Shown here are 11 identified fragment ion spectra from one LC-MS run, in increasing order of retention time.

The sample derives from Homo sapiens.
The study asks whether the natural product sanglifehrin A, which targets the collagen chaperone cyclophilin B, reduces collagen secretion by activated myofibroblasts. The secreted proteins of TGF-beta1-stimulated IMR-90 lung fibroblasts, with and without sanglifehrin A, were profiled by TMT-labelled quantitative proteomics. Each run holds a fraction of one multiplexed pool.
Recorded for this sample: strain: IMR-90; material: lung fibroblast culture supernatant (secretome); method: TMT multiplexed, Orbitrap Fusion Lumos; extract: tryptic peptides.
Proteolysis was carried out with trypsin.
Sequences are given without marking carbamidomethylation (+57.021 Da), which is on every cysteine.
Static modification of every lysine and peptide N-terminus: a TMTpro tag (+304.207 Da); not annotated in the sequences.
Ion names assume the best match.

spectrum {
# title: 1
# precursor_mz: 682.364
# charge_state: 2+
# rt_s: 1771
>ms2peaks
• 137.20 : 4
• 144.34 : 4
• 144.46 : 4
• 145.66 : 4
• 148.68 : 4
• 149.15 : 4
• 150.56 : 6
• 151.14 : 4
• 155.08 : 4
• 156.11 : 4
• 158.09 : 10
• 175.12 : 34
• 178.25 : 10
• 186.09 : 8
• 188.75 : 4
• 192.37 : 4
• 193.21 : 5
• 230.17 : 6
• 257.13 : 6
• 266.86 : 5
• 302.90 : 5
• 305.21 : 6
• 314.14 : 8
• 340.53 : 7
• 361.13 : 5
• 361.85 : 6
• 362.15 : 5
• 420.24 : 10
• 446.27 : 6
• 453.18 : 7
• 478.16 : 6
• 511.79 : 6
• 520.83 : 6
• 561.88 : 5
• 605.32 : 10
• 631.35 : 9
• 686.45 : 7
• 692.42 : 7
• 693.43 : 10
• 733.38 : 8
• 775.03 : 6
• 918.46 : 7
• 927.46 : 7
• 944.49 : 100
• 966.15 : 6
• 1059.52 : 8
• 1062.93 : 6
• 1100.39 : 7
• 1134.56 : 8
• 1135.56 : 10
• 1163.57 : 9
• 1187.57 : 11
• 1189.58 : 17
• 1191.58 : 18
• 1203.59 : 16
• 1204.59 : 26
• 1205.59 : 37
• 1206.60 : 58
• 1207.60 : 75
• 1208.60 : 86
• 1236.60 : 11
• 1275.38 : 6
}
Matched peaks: [(175.12, "y1 +R"), (446.27, "y4 +TGL"), (631.35, "y6 +GQ"), (944.49, "y9 +GQQ"), (420.24, "b1 +D"), (605.32, "b3 +GQ"), (733.38, "b4 +Q"), (918.46, "b6 +GQ"), (158.09, "y1-17"), (927.46, "y9-17"), (314.14, "GQQ internal"), (305.21, "intact tag")]
Putative IDs:
#1 DGQQGQTGLR (prob. 95%)

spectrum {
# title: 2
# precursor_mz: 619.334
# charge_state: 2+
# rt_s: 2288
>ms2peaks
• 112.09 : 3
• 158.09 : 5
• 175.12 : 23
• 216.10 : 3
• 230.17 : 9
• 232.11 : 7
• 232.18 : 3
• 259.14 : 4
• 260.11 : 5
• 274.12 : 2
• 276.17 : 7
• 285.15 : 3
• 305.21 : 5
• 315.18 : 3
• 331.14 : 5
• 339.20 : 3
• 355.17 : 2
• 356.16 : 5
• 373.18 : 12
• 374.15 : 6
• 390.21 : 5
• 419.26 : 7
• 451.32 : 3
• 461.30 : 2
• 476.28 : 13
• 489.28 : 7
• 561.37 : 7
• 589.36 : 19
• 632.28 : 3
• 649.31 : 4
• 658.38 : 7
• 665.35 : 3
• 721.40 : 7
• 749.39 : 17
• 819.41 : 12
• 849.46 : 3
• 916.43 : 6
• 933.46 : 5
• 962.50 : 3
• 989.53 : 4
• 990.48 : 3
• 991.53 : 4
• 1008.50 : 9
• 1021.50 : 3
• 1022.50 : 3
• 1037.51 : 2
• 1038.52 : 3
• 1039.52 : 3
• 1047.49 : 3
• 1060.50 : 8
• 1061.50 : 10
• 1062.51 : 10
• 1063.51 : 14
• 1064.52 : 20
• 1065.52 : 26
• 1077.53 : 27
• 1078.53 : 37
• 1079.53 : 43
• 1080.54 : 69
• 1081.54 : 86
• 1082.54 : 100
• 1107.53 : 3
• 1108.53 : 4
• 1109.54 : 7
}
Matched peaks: [(175.12, "y1 +R"), (276.17, "y2 +T"), (390.21, "y3 +N"), (489.28, "y4 +V"), (649.31, "y5 +C"), (819.41, "y7 +GL"), (419.26, "b1 +N"), (476.28, "b2 +G"), (589.36, "b3 +L"), (749.39, "b4 +C"), (962.50, "b6 +VN"), (158.09, "y1-17"), (259.14, "y2-17"), (373.18, "y3-17"), (632.28, "y5-17"), (561.37, "a3"), (721.40, "a4"), (112.09, "imm R-17"), (305.21, "intact tag")]
Putative IDs:
#1 NGLCVNTR (prob. 99%)

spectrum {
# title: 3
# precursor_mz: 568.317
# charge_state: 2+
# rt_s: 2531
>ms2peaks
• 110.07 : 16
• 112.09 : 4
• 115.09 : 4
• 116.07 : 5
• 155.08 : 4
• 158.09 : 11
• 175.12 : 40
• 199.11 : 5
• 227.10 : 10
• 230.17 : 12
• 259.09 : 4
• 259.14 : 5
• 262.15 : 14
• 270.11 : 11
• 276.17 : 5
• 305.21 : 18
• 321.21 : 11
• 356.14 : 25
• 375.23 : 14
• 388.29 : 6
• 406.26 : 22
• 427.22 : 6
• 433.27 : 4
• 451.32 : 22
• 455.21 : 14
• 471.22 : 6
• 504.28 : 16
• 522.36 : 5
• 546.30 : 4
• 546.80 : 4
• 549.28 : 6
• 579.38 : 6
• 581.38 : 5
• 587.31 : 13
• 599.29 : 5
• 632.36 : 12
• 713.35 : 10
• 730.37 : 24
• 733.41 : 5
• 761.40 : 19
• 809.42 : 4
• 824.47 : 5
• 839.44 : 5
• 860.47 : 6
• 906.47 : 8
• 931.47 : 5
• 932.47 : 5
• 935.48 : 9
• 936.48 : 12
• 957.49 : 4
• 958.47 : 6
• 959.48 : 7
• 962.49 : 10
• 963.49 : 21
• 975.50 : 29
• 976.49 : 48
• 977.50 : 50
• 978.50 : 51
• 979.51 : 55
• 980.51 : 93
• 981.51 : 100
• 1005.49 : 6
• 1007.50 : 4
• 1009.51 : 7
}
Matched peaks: [(175.12, "y1 +R"), (276.17, "y2 +T"), (375.23, "y3 +V"), (504.28, "y4 +E"), (730.37, "y6 +PE"), (406.26, "b1 +T"), (632.36, "b3 +PE"), (761.40, "b4 +E"), (860.47, "b5 +V"), (158.09, "y1-17"), (259.14, "y2-17"), (713.35, "y6-17"), (733.41, "a4"), (112.09, "imm R-17"), (305.21, "intact tag")]
Putative IDs:
#1 TPEEVTR (prob. 99%)

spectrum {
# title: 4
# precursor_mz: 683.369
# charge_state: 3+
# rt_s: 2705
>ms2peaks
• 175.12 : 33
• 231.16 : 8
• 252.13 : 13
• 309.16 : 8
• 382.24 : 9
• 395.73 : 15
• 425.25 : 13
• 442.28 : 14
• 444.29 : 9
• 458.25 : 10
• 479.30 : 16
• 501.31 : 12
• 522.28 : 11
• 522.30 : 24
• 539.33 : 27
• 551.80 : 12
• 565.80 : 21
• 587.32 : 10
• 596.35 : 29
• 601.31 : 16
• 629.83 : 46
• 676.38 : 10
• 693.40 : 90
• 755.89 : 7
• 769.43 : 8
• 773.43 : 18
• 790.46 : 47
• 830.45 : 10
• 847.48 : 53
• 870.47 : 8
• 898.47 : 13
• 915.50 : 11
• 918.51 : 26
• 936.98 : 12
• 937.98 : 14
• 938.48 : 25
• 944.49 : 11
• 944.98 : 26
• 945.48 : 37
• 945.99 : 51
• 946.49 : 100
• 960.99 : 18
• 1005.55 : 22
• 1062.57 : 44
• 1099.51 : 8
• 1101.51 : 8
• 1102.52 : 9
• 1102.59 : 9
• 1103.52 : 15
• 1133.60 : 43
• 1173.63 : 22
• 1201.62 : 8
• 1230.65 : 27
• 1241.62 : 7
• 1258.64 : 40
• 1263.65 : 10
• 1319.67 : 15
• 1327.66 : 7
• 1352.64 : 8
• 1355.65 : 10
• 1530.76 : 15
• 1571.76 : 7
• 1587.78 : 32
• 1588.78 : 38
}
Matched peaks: [(175.12, "y1 +R"), (442.28, "y4 +PGL"), (539.33, "y5 +P"), (596.35, "y6 +G"), (693.40, "y7 +P"), (790.46, "y8 +P"), (395.73, "y8(2+)"), (847.48, "y9 +G"), (918.51, "y10 +A"), (1005.55, "y11 +S"), (1062.57, "y12 +G"), (1133.60, "y13 +A"), (1319.67, "y15 +GE"), (1530.76, "y17 +PN"), (1587.78, "y18 +G"), (231.16, "b1(2+) +R"), (915.50, "b6"), (458.25, "b6(2+)"), (522.28, "b8(2+) +AG"), (565.80, "b9(2+) +S"), (1201.62, "b10 +A"), (601.31, "b10(2+)"), (1258.64, "b11 +G"), (629.83, "b11(2+)"), (425.25, "y4-17"), (522.30, "y5-17"), (676.38, "y7-17"), (773.43, "y8-17"), (830.45, "y9-17"), (501.31, "b2-17"), (769.43, "b5-17"), (898.47, "b6-17"), (1241.62, "b11-17"), (1173.63, "a10"), (1230.65, "a11"), (252.13, "GPP internal"), (309.16, "GPPG internal"), (1588.78, "y18 13C")]
Putative IDs:
#1 RGPNGEAGSAGPPGPPGLR (prob. 99%)

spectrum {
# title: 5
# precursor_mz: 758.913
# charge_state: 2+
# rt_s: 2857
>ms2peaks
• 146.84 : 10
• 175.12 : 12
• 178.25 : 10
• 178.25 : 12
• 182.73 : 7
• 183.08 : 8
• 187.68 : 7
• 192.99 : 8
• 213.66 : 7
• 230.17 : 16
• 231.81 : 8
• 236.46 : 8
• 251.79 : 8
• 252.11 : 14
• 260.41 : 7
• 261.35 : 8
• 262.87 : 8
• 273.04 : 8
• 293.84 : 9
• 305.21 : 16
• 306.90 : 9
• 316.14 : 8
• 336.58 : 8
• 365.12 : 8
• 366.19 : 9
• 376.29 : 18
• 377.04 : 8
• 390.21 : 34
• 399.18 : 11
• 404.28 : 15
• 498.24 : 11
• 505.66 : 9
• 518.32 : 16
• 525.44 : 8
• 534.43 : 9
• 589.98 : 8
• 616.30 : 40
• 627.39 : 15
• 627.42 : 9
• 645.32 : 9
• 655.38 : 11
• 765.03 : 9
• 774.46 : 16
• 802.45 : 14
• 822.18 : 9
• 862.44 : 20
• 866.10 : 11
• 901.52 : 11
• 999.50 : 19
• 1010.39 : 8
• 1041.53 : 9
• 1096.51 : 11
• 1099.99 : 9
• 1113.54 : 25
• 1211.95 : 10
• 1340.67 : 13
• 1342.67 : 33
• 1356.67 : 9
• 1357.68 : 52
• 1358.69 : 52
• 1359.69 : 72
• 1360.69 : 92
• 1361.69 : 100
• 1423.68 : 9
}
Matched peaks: [(175.12, "y1 +R"), (390.21, "y4 +AGS"), (616.30, "y6 +PE"), (862.44, "y8 +FV"), (999.50, "y9 +H"), (1113.54, "y10 +N"), (404.28, "b1 +V"), (518.32, "b2 +N"), (655.38, "b3 +H"), (802.45, "b4 +F"), (901.52, "b5 +V"), (1096.51, "y10-17"), (376.29, "a1"), (627.39, "a3"), (774.46, "a4"), (399.18, "NHF internal"), (498.24, "NHFV internal"), (305.21, "intact tag")]
Putative IDs:
#1 VNHFVPEAGSR (prob. 99%)

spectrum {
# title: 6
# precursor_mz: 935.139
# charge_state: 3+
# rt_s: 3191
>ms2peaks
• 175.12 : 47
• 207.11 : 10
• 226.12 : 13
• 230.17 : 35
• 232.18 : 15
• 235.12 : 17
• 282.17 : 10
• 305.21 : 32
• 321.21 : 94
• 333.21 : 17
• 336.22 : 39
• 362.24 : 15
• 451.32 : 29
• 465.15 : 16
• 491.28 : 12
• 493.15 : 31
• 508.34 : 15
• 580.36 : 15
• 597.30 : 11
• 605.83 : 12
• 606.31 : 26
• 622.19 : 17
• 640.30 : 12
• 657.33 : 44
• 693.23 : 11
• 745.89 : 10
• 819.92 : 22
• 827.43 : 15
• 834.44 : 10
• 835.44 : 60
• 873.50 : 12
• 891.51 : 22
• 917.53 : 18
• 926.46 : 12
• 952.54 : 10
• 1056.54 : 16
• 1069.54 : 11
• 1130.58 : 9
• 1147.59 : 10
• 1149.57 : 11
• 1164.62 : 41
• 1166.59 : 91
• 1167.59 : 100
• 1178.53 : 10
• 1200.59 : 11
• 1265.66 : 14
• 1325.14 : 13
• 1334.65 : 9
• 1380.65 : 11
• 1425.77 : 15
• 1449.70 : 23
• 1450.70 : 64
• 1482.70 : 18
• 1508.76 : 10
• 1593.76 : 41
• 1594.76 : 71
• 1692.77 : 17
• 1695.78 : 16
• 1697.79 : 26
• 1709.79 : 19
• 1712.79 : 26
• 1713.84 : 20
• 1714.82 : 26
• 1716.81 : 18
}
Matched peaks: [(175.12, "y1 +R"), (657.33, "y7"), (827.43, "y9 +GL"), (1069.54, "y12 +GAN"), (1166.59, "y13 +P"), (1449.70, "y16 +PGE"), (1593.76, "y18 +GS"), (362.24, "b1 +G"), (491.28, "b2 +E"), (606.31, "b3 +D"), (605.83, "b6(2+) +GKD"), (640.30, "y7-17"), (1149.57, "y13-17"), (1334.65, "y15-18"), (745.89, "b10-18(2+)"), (226.12, "PGA internal"), (305.21, "intact tag"), (1167.59, "y13 13C"), (1594.76, "y18 13C")]
Putative IDs:
#1 GEDGKDGSPGEPGANGLPGAAGER (prob. 90%)

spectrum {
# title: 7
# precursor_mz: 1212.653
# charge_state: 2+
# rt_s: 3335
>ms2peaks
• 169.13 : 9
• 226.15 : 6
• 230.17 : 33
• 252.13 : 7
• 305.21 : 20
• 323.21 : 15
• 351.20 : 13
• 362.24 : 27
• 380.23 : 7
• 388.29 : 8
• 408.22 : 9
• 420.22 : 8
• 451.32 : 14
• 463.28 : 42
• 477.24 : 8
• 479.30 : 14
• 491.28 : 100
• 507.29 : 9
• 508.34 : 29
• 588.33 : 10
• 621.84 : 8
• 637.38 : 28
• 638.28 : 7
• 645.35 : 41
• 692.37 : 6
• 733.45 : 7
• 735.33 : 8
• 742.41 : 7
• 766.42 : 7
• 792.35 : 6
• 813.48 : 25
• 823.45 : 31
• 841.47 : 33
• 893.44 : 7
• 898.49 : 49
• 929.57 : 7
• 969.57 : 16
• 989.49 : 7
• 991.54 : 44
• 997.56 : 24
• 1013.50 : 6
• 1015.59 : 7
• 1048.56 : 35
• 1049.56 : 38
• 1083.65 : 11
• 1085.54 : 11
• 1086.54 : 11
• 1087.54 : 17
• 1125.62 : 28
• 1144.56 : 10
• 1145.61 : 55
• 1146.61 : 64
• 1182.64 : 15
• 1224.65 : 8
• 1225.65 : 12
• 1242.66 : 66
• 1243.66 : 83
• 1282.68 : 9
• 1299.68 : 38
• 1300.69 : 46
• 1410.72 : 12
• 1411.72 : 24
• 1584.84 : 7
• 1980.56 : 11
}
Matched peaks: [(451.32, "y1 +K"), (508.34, "y2 +G"), (637.38, "y3 +E"), (766.42, "y4 +E"), (823.45, "y5 +G"), (991.54, "y7 +PA"), (1048.56, "y8 +G"), (1145.61, "y9 +P"), (1242.66, "y10 +P"), (621.84, "y10(2+)"), (1299.68, "y11 +G"), (362.24, "b1 +G"), (491.28, "b2 +E"), (588.33, "b3 +P"), (645.35, "b4 +G"), (742.41, "b5 +P"), (841.47, "b6 +V"), (898.49, "b7 +G"), (997.56, "b8 +V"), (1125.62, "b9 +Q"), (1182.64, "b10 +G"), (1224.65, "y10-18"), (1410.72, "y12-17"), (1584.84, "b15-17"), (463.28, "a2"), (813.48, "a6"), (969.57, "a8"), (252.13, "PGP internal"), (351.20, "PGPV internal"), (408.22, "PGPVG internal"), (420.22, "PPGPA internal"), (477.24, "PPGPAG internal"), (507.29, "PGPVGV internal"), (305.21, "intact tag"), (1049.56, "y8 13C"), (1146.61, "y9 13C"), (1225.65, "y10-18 13C"), (1243.66, "y10 13C"), (1300.69, "y11 13C")]
Putative IDs:
#1 GEPGPVGVQGPPGPAGEEGK (prob. 99%)

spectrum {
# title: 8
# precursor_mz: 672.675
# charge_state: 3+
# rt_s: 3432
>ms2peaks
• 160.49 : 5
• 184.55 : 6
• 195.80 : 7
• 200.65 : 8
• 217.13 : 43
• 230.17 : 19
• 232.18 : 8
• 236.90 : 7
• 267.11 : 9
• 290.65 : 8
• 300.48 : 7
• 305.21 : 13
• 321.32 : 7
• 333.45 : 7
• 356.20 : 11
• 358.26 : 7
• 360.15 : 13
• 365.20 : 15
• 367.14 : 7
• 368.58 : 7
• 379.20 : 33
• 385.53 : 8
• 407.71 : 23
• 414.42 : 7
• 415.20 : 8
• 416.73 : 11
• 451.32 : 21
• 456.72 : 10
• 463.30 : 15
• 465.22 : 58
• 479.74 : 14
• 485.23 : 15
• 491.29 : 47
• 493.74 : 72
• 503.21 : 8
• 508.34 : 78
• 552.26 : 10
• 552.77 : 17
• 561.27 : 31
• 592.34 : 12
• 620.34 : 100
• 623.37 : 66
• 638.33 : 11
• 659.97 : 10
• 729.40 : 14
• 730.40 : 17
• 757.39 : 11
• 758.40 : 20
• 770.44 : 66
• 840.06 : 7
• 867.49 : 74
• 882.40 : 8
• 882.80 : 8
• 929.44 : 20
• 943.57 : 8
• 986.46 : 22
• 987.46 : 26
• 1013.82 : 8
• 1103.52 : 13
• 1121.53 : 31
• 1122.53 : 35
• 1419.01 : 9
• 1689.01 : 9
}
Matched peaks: [(451.32, "y1 +K"), (508.34, "y2 +G"), (623.37, "y3 +D"), (770.44, "y4 +F"), (867.49, "y5 +P"), (491.29, "b1 +W"), (620.34, "b2 +E"), (757.39, "b3 +H"), (379.20, "b3(2+)"), (407.71, "b4(2+) +G"), (929.44, "b5 +D"), (465.22, "b5(2+)"), (986.46, "b6 +G"), (493.74, "b6(2+)"), (463.30, "a1"), (592.34, "a2"), (729.40, "a3"), (267.11, "EH internal"), (360.15, "PFD internal"), (367.14, "HGDG internal"), (305.21, "intact tag"), (987.46, "b6 13C")]
Putative IDs:
#1 WEHGDGYPFDGK (prob. 99%)

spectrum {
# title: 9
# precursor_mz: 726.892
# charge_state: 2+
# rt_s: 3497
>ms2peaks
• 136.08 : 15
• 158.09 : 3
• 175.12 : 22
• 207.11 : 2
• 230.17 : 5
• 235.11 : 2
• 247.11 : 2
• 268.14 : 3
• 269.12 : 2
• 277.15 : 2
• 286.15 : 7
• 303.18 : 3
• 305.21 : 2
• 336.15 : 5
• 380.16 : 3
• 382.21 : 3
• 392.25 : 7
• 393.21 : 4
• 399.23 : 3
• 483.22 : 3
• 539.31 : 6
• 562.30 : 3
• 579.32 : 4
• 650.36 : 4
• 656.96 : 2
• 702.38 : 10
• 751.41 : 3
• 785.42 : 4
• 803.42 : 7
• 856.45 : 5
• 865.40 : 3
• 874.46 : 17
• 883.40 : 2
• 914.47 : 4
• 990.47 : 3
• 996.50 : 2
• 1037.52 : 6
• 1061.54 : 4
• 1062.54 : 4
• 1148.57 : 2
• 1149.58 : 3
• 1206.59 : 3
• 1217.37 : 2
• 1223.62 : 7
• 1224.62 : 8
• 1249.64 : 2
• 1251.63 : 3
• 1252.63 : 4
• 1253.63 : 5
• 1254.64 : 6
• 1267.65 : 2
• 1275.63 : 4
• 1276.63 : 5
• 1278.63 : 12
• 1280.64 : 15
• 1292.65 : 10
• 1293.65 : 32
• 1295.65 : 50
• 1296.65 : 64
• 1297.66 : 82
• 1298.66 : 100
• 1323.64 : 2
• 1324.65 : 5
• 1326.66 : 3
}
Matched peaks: [(175.12, "y1 +R"), (303.18, "y2 +Q"), (579.32, "y4 +YL"), (650.36, "y5 +A"), (751.41, "y6 +T"), (914.47, "y7 +Y"), (1061.54, "y8 +F"), (392.25, "b1 +S"), (539.31, "b2 +F"), (702.38, "b3 +Y"), (803.42, "b4 +T"), (874.46, "b5 +A"), (1037.52, "b6 +Y"), (158.09, "y1-17"), (286.15, "y2-17"), (399.23, "y3-17"), (562.30, "y4-17"), (785.42, "b4-18"), (856.45, "b5-18"), (336.15, "YTA internal"), (483.22, "FYTA internal"), (136.08, "imm Y"), (305.21, "intact tag"), (1062.54, "y8 13C")]
Putative IDs:
#1 SFYTAYLQR (prob. 99%)

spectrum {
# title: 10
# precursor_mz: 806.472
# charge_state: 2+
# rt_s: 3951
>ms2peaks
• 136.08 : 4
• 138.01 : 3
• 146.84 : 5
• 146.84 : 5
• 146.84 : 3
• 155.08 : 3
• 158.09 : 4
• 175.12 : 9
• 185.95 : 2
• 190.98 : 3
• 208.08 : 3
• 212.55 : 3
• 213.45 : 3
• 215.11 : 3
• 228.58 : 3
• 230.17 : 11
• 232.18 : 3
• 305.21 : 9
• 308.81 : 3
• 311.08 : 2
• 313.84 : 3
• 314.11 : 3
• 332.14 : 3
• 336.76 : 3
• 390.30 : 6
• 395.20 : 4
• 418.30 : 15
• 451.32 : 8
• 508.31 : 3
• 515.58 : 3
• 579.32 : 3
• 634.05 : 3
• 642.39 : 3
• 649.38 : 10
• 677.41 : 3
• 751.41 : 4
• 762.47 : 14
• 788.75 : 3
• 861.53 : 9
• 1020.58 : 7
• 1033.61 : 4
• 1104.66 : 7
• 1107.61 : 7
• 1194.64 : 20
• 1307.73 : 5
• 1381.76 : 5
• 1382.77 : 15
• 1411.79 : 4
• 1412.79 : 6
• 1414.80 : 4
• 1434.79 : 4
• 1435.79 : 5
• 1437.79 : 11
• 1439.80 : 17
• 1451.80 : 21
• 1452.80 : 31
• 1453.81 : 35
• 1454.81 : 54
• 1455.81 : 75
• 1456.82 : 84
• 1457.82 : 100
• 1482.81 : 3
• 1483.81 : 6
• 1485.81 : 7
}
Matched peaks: [(175.12, "y1 +R"), (395.20, "y3 +YG"), (579.32, "y5 +AL"), (751.41, "y7 +TA"), (1020.58, "y10 +GLV"), (1107.61, "y11 +S"), (1194.64, "y12 +S"), (418.30, "b1 +L"), (649.38, "b4 +SSG"), (762.47, "b5 +L"), (861.53, "b6 +V"), (1033.61, "b8 +TA"), (1104.66, "b9 +A"), (158.09, "y1-17"), (215.11, "y2-17"), (390.30, "a1"), (136.08, "imm Y"), (305.21, "intact tag")]
Putative IDs:
#1 LSSGLVTAALYGR (prob. 99%)

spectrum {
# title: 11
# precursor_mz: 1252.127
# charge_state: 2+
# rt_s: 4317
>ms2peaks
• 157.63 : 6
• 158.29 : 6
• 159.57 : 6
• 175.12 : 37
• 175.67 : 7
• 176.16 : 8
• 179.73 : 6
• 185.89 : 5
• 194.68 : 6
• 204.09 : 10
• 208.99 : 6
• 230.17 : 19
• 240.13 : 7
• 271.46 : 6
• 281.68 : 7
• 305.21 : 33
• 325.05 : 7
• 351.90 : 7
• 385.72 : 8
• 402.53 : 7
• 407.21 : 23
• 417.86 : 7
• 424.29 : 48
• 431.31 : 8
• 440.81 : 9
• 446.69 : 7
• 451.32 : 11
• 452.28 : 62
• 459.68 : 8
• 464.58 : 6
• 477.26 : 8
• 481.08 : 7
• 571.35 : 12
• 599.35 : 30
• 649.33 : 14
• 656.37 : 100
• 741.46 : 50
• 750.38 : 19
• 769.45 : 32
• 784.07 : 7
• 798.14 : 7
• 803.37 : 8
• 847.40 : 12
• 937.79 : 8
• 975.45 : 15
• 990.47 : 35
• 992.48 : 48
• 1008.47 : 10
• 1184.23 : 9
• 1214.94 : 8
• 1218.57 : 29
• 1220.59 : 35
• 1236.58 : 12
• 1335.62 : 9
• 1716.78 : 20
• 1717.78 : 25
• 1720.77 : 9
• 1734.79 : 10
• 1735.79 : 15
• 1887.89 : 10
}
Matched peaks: [(175.12, "y1 +R"), (407.21, "y3 +TM"), (649.33, "y5 +IE"), (750.38, "y6 +T"), (992.48, "y8 +QN"), (1220.59, "y10 +LD"), (1335.62, "y11 +D"), (1734.79, "y15"), (452.28, "b1 +F"), (599.35, "b2 +F"), (656.37, "b3 +G"), (769.45, "b4 +L"), (847.40, "y7-17"), (975.45, "y8-17"), (1716.78, "y15-18"), (424.29, "a1"), (571.35, "a2"), (741.46, "a4"), (305.21, "intact tag"), (1717.78, "y15-18 13C"), (1735.79, "y15 13C")]
Putative IDs:
#1 FFGLP[Oxidation]QTGDLDQNTIETMR (prob. 99%)